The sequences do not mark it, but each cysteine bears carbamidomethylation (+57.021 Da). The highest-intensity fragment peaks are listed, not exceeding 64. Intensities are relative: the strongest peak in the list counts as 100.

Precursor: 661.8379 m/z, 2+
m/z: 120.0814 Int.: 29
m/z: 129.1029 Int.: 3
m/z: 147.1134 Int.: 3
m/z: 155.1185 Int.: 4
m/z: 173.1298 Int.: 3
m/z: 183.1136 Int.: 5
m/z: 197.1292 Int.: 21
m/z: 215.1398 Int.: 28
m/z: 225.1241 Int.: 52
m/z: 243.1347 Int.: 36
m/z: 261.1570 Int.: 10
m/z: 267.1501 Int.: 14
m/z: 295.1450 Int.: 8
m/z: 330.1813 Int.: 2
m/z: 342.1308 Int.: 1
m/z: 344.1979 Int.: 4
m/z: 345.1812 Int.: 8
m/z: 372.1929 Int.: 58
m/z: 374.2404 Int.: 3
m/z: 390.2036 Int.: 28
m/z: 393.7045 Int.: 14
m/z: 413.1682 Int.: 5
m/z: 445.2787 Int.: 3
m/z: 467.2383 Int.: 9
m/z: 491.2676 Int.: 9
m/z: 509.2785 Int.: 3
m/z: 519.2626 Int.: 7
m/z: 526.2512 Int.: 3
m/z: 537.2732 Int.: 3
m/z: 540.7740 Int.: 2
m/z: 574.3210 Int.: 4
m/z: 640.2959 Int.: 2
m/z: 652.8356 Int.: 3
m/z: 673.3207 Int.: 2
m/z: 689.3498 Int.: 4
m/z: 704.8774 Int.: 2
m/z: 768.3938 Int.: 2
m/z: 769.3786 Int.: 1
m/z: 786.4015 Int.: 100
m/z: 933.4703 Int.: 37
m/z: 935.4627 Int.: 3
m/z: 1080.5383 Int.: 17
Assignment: [+42.0106]-SLFFPDEAINK
Estimated probability: 99%
Molecular formula: C62H91N13O19
Calculated monoisotopic mass: 1321.6554 Da
Error: +4.4 ppm
Explained intensity: 90%
Taxon: Homo sapiens
Measured neutral mass: 1321.661 Da
Order not shown by the fragments: S1-L2
Labelled peaks: 147.1134 is y1; 261.1570 is y2; 374.2404 is y3; 445.2787 is y4; 574.3210 is y5; 689.3498 is y6; 345.1812 is y6^2; 786.4015 is y7; 393.7045 is y7^2; 933.4703 is y8; 467.2383 is y8^2; 1080.5383 is y9; 540.7740 is y9^2; 243.1347 is b2; 390.2036 is b3; 537.2732 is b4; 129.1029 is y1-H2O; 768.3938 is y7-H2O; 769.3786 is y7-NH3; 225.1241 is b2-H2O; 372.1929 is b3-H2O; 519.2626 is b4-H2O; 215.1398 is a2; 509.2785 is a4; 652.8356 is precursor-H2O^2; 267.1501 is int. FF-CO; 295.1450 is int. FF; 342.1308 is int. PDE; 413.1682 is int. PDEA; 526.2512 is int. PDEAI; 640.2959 is int. PDEAIN; 120.0814 is immonium F

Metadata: The sample analysed here came from Homo sapiens. Proteins were digested with trypsin. Acquired with HCD fragmentation.